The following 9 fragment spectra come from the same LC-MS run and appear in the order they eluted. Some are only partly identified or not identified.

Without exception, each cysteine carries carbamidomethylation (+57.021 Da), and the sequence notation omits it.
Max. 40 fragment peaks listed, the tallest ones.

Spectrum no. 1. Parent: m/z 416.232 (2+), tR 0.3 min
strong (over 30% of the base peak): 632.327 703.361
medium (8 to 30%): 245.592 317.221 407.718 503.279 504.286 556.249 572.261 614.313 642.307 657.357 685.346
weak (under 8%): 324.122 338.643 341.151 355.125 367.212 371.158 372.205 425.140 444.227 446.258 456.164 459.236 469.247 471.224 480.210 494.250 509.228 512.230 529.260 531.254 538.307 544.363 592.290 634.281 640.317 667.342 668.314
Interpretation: KAEGEGLK
Match probability: 99%
Chemical formula: C35H62N10O13 | Theoretical neutral mass: 830.4498 Da | Intensity explained: 58% | Bonds covered: 7 of 7 | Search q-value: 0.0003 | Source protein: Ketol-acid reductoisomerase (NADP(+)) (ilvC, B8GXW2) | Organism: Caulobacter vibrioides
Marked peaks: 317.221 = y3 +GLK | 446.258 = y4 +E | 503.279 = y5 +G | 632.327 = y6 +E | 703.361 = y7 +A | 572.261 = b6 | 685.346 = b7 +L | 614.313 = y6-18 | 667.342 = b7-18 | 668.314 = b7-17 | 657.357 = a7 | 407.718 = p-17^2+

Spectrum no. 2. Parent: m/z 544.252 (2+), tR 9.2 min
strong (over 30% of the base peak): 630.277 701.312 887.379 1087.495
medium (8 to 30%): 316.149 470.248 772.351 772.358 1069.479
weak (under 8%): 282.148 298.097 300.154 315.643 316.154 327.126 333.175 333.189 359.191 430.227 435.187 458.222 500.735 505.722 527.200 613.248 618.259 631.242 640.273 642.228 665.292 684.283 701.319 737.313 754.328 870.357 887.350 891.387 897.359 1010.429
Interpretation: SIDAACHSAR
Match probability: 99%
Chemical formula: C42H70N16O16S | Theoretical neutral mass: 1086.4876 Da | Intensity explained: 85% | Bonds covered: 7 of 9 | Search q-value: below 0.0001 | Source protein: N-succinylglutamate 5-semialdehyde dehydrogenase 1 (astD1, Q9AAL5) | Organism: Caulobacter vibrioides
Marked peaks: 333.189 = y3 +SAR | 470.248 = y4 +H | 630.277 = y5 +C | 315.643 = y5^2+ | 701.312 = y6 +A | 772.351 = y7 +A | 887.379 = y8 +D | 500.735 = y9^2+ +I | 316.149 = b3 +SID | 458.222 = b5 +AA | 618.259 = b6 +C | 613.248 = y5-17 | 684.283 = y6-17 | 754.328 = y7-18 | 870.357 = y8-17 | 435.187 = y8-18^2+ | 737.313 = b7-18 | 430.227 = a5 | 1087.495 = p | 298.097 = int CH | 300.154 = int IDA

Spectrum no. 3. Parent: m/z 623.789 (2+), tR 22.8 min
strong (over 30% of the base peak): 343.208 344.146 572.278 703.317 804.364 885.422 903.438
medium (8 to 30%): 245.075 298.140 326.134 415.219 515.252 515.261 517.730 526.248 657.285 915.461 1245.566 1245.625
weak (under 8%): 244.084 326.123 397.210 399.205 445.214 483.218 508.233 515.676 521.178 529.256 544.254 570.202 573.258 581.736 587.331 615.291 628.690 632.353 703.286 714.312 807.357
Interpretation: EDVVTMGGDPAR
Match probability: 99%
Chemical formula: C50H83N15O20S | Theoretical neutral mass: 1245.5660 Da | Intensity explained: 73% | Bonds covered: 7 of 11 | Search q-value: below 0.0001 | Source protein: Aspartyl/glutamyl-tRNA(Asn/Gln) amidotransferase subunit C (gatC, B8GZJ6) | Organism: Caulobacter vibrioides
Marked peaks: 343.208 = y3 +PAR | 515.261 = y5 +GD | 572.278 = y6 +G | 703.317 = y7 +M | 804.364 = y8 +T | 903.438 = y9 +V | 245.075 = b2 +ED | 344.146 = b3 +V | 544.254 = b5 +VT | 885.422 = y9-18 | 326.134 = b3-18 | 526.248 = b5-18 | 657.285 = b6-18 | 714.312 = b7-18 | 415.219 = int DVVT

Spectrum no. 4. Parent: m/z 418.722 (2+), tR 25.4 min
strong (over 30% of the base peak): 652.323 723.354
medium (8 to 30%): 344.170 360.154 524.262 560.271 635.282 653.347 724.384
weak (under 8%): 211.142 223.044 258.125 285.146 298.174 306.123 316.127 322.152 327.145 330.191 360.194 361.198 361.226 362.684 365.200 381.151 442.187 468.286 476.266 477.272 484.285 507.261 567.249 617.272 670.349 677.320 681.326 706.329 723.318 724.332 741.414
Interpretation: LAGAYWR
Match probability: 98%
Chemical formula: C40H57N11O9 | Theoretical neutral mass: 835.4341 Da | Intensity explained: 57% | Bonds covered: 4 of 6 | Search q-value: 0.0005 | Source protein: Threonine--tRNA ligase (thrS, B8GZS7) | Organism: Caulobacter vibrioides
Marked peaks: 361.198 = y2 +WR | 524.262 = y3 +Y | 652.323 = y5 +GA | 723.354 = y6 +A | 344.170 = y2-17 | 635.282 = y5-17 | 706.329 = y6-17

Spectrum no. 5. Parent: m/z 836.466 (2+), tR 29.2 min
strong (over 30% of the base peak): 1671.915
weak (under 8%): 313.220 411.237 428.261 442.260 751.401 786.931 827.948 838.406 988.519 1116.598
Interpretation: VAAVTNKGNEFIPVGR
Match probability: 90%
Chemical formula: C74H122N22O22 | Theoretical neutral mass: 1670.9104 Da | Intensity explained: 98% | Bonds covered: 6 of 15 | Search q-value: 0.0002 | Source protein: Phosphogluconate dehydratase (edd, A0A0H3CB86) | Organism: Caulobacter vibrioides
Marked peaks: 428.261 = y4 | 988.519 = y9 | 1116.598 = y10 +K | 751.401 = y14^2+ | 786.931 = y15^2+ +A | 442.260 = b5 | 411.237 = y4-17 | 827.948 = p-17^2+ | 1671.915 = p

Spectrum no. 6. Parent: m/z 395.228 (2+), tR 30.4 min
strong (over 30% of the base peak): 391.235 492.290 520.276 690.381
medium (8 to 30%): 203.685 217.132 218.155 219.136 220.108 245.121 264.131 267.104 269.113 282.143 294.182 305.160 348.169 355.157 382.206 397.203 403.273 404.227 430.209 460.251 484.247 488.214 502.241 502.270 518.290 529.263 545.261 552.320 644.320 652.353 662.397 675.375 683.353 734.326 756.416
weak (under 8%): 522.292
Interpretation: VGLEPFK
Match probability: 95%
Chemical formula: C38H60N8O10 | Theoretical neutral mass: 788.4432 Da | Intensity explained: 32% | Bonds covered: 4 of 6 | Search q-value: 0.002 | Source protein: Sulfite reductase, beta subunit (cysI, A0A0H3C5T3) | Organism: Caulobacter vibrioides
Marked peaks: 294.182 = y2 +FK | 391.235 = y3 +P | 520.276 = y4 +E | 690.381 = y6 +GL | 502.270 = y4-18

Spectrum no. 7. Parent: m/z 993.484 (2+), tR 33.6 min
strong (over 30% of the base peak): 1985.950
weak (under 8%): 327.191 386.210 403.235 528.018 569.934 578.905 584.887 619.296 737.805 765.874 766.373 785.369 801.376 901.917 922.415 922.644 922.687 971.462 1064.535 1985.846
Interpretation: IAEAAAEEHGFGALTDVER
Match probability: 90%
Chemical formula: C85H132N24O31 | Theoretical neutral mass: 1984.9490 Da | Intensity explained: 88% | Bonds covered: 6 of 18 | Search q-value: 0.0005 | Source protein: tRNA/rRNA methyltransferase (CCNA_01691, A0A0H3C8K3) | Organism: Caulobacter vibrioides
Marked peaks: 403.235 = y3 +VER | 619.296 = y5 +TD | 1064.535 = y10 | 765.874 = y14^2+ | 801.376 = y15^2+ +A | 785.369 = b8 | 922.415 = b9 +H | 386.210 = y3-17 | 1985.950 = p | 766.373 = y14^2+ isotope

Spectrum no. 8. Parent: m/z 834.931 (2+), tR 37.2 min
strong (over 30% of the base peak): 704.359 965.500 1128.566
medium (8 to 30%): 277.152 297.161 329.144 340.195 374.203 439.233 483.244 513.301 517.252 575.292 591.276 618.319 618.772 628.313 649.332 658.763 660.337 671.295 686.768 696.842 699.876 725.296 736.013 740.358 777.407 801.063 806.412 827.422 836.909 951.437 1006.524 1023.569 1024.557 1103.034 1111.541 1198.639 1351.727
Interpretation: GGVIDVYPPAAEEPVR
Match probability: 60%
Not ruled out: another sequence or form (prob. 40%)
Marked peaks: 965.500 = y9 | 1128.566 = y10 +Y | 806.412 = y15^2+ | 704.359 = b7 | 1111.541 = y10-17

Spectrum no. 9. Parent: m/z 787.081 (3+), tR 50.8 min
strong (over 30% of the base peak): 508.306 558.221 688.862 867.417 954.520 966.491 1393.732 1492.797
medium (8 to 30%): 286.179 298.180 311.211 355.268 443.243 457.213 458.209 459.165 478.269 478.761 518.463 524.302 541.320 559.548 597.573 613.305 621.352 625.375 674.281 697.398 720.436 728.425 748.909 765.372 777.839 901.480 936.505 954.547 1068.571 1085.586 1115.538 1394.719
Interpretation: MDPDVPLVVPEVNPEAVNSLPK
Match probability: 45%
Not ruled out: MDPDVPLVVPEVNPEAVNSIPK (prob. 45%)
These differ only by I and L, which have the same mass.
Marked peaks under the best match: 728.425 = y7 | 954.520 = y9 +PE | 1068.571 = y10 +N | 1393.732 = y13 +PEV | 1492.797 = y14 +V | 558.221 = b5 | 867.417 = b8 +PLV | 966.491 = b9 +V | 936.505 = y9-18 | 688.862 = y13-17^2+

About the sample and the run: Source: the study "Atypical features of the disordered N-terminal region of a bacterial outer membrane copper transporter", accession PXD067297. Sample origin: Caulobacter vibrioides NA1000. The sample: strain: NA1000; medium: PYE. Peptides were produced with trypsin as the protease. The instrument was timsTOF Pro.